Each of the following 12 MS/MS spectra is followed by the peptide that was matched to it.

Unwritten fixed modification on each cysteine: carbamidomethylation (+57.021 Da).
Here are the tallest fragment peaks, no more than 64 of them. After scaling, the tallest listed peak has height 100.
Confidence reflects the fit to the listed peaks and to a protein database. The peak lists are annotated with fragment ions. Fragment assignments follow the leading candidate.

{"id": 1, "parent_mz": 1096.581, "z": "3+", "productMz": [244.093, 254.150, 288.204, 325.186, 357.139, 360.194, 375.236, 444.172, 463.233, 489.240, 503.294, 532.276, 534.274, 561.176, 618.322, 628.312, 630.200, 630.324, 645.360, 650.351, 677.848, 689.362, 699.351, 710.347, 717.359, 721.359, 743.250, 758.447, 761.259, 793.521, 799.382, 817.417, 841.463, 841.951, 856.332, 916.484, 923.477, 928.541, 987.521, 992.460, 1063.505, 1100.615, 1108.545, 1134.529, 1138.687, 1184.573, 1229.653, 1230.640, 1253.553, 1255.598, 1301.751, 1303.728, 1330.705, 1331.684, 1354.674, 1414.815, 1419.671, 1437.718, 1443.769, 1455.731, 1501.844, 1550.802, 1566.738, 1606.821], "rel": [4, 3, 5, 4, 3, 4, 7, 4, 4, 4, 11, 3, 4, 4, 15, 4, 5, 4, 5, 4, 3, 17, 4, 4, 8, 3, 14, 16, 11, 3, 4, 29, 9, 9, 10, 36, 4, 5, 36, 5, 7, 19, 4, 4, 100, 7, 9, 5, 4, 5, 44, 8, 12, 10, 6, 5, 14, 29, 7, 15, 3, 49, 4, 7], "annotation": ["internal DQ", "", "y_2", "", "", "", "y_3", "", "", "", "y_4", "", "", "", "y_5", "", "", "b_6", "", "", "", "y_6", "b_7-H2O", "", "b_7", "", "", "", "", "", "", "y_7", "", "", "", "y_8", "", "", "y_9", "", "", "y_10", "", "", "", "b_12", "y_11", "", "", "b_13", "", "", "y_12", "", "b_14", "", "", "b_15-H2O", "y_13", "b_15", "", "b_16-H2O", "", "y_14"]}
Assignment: LSVGCLSPGQNAAVTIIYITELAVQADQSLR - 99%

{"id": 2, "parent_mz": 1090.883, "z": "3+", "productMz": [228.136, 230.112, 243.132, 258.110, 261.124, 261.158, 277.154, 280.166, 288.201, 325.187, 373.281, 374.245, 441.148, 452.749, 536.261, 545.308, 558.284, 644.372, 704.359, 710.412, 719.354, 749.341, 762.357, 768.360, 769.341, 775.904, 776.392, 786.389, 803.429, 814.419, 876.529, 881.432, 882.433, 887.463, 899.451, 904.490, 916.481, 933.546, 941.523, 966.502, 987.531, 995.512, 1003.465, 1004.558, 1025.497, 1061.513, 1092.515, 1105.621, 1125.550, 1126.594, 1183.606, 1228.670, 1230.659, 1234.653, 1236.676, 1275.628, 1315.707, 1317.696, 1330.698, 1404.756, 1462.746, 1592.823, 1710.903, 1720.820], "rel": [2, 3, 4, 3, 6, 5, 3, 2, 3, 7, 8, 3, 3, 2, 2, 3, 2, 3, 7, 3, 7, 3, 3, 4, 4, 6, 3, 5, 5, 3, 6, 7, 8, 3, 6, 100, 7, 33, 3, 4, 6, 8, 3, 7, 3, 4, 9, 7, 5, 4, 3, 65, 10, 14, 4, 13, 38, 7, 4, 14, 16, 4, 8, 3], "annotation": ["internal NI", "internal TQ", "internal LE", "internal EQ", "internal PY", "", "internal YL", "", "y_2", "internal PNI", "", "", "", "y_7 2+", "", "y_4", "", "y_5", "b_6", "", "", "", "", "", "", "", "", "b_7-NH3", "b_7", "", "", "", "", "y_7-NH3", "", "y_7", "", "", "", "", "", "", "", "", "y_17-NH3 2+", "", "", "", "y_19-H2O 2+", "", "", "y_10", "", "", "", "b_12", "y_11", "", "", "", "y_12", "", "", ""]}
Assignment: DVLTQFVEASNAYLEQFSPNIPYVQELR - 90%

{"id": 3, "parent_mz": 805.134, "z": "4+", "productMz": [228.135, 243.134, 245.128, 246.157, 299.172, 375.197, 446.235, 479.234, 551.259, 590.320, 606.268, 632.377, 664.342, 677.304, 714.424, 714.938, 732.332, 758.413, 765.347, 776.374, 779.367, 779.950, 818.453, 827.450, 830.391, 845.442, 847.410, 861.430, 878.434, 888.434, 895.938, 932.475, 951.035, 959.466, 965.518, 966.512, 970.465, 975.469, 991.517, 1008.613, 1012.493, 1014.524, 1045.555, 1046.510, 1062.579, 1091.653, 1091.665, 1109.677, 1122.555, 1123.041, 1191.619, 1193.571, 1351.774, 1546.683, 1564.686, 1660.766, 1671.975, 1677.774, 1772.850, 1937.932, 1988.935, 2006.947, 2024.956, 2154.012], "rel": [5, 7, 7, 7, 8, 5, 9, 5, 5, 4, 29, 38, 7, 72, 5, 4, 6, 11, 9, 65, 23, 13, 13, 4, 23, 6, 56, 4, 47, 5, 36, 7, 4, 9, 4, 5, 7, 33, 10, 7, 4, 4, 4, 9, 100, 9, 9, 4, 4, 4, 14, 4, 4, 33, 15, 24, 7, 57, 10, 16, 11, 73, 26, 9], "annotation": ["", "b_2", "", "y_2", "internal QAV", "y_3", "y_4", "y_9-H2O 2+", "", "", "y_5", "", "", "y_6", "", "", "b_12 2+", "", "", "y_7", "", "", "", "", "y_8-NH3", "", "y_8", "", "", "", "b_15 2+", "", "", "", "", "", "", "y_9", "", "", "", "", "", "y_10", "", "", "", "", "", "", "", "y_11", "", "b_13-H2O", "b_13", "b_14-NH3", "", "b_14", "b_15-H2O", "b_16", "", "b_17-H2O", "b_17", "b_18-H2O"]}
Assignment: ELEEIHGIHCNMTLLFSFAQAVACAEAR - 99%

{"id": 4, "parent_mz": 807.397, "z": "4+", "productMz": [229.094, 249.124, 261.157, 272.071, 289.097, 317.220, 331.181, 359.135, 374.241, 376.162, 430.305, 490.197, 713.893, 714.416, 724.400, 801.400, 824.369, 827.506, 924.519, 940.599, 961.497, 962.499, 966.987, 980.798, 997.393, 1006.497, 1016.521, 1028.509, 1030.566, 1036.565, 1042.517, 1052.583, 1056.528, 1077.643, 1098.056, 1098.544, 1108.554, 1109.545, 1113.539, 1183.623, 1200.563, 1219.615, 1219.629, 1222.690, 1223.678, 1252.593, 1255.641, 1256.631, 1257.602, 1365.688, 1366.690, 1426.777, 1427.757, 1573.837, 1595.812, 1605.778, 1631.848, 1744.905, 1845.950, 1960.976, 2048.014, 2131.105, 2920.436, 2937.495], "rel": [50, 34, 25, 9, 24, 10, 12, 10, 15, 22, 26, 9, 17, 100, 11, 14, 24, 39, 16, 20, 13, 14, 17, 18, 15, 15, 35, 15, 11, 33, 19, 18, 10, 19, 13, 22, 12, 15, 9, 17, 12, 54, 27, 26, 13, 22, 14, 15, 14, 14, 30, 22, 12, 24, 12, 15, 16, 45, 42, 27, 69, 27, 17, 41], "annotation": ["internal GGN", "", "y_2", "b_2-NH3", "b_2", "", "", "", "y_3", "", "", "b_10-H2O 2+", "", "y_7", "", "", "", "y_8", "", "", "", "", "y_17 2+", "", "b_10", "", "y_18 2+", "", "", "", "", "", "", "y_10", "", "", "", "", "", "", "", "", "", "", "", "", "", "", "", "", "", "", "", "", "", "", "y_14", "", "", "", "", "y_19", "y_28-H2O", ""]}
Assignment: CQGGNNAGHTVVVDSVEYDFHLLPSGVLNK - 90%

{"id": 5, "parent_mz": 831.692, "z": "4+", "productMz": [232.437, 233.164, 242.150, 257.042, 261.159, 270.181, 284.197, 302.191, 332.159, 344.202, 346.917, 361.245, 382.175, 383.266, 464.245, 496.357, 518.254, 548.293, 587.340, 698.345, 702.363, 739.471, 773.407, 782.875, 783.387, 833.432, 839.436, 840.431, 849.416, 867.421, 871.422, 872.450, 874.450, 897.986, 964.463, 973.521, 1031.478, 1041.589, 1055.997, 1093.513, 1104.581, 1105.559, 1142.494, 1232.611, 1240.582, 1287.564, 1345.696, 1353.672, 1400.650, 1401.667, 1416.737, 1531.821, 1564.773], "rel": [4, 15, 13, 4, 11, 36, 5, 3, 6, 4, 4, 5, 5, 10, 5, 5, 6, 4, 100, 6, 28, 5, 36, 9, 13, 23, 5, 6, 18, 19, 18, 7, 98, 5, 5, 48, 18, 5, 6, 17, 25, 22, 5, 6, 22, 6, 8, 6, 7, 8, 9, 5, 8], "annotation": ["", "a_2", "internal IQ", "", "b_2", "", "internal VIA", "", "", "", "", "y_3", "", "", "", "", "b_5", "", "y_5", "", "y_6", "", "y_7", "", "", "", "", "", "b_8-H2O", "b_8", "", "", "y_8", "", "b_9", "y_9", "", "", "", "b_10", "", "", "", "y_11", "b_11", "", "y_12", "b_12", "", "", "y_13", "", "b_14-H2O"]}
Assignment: FLAGEFTTPEFIQTLVIALQMVTADPETIK - 99%

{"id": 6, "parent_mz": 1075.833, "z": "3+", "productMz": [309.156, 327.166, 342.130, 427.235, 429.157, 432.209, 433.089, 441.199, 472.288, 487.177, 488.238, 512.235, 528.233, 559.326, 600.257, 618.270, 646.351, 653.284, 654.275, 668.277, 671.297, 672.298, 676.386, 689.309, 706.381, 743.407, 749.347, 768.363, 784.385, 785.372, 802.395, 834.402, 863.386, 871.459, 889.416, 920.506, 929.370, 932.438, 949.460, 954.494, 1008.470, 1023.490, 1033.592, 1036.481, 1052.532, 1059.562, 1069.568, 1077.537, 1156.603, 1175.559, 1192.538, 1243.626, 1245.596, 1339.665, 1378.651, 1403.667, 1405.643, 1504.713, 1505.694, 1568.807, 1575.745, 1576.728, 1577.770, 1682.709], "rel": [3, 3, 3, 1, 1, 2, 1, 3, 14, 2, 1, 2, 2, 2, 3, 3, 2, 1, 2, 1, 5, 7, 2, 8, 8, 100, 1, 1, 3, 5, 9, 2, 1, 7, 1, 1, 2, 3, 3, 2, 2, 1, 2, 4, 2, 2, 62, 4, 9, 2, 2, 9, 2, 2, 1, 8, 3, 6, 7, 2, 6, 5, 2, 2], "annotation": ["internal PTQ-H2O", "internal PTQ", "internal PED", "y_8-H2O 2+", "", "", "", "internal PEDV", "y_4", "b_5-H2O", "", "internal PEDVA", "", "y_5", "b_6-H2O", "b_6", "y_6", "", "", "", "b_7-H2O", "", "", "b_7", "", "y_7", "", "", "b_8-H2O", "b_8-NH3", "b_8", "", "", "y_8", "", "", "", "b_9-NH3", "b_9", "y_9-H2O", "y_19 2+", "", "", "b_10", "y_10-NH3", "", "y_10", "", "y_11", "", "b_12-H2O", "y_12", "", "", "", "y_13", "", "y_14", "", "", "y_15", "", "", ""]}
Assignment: SNSSELAIFSSSPEDVATCSSPTQPSSPTVR - 99%

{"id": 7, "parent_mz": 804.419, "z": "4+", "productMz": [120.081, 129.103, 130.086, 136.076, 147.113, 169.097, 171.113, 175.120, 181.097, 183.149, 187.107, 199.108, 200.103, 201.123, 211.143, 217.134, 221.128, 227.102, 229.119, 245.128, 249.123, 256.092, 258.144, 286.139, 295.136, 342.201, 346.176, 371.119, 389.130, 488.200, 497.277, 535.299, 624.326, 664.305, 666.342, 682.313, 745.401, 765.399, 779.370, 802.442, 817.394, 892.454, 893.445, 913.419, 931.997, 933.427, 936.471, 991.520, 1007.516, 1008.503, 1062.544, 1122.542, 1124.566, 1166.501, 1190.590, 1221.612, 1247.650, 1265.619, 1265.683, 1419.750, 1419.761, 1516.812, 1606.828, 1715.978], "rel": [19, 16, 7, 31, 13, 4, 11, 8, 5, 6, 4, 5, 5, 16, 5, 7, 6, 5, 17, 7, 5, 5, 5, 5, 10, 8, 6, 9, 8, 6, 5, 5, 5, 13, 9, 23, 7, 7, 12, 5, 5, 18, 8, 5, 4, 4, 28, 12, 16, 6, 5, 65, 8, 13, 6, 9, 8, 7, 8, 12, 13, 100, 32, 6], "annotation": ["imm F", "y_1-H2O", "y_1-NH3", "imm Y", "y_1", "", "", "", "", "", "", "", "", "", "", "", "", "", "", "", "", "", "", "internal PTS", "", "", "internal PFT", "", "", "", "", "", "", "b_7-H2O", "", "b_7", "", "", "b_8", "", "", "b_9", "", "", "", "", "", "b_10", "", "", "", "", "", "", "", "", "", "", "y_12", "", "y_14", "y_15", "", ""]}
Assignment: SHAIDSAPIVAQYPFTPPGPPTSLQVSHATK - 90%

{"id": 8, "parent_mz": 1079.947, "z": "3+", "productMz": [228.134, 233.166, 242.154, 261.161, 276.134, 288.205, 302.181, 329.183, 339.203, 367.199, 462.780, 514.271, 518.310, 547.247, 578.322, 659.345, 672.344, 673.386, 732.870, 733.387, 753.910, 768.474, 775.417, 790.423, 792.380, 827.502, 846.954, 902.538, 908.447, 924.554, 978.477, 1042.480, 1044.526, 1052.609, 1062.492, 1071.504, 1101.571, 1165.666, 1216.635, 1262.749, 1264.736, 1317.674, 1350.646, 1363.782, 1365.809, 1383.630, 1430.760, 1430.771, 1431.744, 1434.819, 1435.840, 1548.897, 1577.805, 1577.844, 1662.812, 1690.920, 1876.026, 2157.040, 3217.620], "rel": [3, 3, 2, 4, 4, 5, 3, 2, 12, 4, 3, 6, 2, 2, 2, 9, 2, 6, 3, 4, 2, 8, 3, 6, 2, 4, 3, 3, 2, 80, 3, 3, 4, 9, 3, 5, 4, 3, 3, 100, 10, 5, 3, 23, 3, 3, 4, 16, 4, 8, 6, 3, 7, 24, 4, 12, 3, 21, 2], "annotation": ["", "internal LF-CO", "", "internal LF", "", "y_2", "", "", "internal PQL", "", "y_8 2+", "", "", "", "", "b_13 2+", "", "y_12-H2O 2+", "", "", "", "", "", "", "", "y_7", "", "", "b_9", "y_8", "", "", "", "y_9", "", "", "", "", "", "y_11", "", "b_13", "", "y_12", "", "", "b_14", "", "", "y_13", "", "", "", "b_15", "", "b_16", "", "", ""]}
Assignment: LAEDGTLAHPQLALFIIATPLQPPSILEIR - 90%

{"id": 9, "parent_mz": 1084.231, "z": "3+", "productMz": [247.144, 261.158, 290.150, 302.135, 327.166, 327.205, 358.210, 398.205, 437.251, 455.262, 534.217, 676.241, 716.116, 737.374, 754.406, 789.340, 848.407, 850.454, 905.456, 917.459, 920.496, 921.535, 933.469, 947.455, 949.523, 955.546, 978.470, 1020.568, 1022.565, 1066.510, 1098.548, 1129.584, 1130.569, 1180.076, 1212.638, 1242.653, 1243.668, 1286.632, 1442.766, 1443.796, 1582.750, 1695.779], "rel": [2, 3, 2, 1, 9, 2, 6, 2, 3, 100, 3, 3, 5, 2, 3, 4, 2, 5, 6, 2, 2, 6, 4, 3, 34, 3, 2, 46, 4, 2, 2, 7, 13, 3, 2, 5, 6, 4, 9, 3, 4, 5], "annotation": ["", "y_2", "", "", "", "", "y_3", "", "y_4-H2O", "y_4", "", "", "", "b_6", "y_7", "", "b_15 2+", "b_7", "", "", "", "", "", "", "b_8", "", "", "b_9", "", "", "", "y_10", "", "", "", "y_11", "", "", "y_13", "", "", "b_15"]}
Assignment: RVYGNFLVAPEDGYNISLLFDLDALPPNK - 90%

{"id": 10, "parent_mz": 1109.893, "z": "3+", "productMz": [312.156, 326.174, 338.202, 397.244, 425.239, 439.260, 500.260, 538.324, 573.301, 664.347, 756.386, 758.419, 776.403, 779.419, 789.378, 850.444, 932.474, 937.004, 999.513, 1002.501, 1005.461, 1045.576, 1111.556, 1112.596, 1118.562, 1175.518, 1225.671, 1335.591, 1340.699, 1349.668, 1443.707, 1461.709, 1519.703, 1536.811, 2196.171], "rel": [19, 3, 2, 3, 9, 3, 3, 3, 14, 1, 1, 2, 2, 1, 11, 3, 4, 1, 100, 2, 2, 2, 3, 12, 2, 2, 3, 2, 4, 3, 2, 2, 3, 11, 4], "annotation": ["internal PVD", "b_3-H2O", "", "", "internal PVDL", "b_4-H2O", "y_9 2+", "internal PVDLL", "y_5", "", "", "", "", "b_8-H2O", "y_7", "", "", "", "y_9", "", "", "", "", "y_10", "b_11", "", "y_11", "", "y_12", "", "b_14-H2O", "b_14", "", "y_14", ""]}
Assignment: ELTLPAATAYSDDLLGCPVDLLPISEPATER - 90%

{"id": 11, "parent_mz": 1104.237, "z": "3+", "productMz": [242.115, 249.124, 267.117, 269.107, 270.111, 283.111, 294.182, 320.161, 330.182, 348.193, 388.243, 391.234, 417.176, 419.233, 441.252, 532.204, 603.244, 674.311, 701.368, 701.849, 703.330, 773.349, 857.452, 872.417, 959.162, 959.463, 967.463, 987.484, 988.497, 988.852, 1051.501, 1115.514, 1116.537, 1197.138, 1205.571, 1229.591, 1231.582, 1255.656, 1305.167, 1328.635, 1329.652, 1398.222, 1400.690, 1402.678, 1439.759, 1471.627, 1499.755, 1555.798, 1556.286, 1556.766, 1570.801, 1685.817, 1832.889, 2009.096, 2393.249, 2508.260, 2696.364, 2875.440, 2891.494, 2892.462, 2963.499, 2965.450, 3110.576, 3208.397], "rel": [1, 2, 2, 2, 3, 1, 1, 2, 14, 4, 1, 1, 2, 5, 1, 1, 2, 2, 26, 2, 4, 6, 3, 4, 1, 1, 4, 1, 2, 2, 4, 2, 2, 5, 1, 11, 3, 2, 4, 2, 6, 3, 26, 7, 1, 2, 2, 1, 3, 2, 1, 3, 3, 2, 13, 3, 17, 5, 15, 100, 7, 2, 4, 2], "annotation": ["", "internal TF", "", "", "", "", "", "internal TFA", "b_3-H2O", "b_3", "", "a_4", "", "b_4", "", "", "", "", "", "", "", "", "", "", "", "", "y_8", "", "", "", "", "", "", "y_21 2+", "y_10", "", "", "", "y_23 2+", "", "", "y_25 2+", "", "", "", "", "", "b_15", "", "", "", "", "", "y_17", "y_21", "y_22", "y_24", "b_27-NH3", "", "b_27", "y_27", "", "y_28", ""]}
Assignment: VTFAPVSTDGQAQRPLQLPVTHNAYAELMR - 90%

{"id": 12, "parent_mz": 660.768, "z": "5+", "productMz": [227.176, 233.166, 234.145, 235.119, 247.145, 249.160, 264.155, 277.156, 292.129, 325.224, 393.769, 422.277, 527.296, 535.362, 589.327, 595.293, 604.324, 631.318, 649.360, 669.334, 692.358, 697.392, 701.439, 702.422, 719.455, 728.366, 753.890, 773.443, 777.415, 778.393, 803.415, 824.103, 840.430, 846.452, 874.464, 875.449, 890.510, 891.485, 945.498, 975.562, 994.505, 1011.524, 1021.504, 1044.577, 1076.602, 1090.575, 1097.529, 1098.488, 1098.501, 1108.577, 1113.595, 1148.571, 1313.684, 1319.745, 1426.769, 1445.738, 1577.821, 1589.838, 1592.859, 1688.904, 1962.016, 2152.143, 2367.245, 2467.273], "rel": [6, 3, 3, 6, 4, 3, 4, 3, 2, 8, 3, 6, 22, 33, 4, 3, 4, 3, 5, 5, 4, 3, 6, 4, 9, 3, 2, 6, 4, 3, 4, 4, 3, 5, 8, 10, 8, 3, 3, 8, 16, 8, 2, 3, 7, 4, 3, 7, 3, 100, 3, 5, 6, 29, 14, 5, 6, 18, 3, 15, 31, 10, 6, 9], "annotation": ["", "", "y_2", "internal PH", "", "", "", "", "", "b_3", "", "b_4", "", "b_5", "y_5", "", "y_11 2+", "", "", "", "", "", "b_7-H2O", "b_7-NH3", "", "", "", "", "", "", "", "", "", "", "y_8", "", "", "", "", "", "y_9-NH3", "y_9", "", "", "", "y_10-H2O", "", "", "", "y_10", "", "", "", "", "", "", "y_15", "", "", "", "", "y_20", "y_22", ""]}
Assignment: KPVPLPSLTSQPHQVLAADLVPHADVQQVSK - 99%

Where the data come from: Species sampled: Danio rerio. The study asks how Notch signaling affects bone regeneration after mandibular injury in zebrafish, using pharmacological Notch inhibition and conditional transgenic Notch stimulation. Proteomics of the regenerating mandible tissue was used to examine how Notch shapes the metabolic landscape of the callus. Homogenized mandible tissue protein (200 µg) digested by FASP with LysC and trypsin, C18 desalted; nanoUPLC 180 min reversed-phase gradient on Q Exactive HF, positive ESI, Top15 data-dependent HCD. The enzyme used for digestion was trypsin. The measurements were made on Q Exactive HF. Where isotope peaks gave a fragment's charge, it was converted to its singly charged m/z.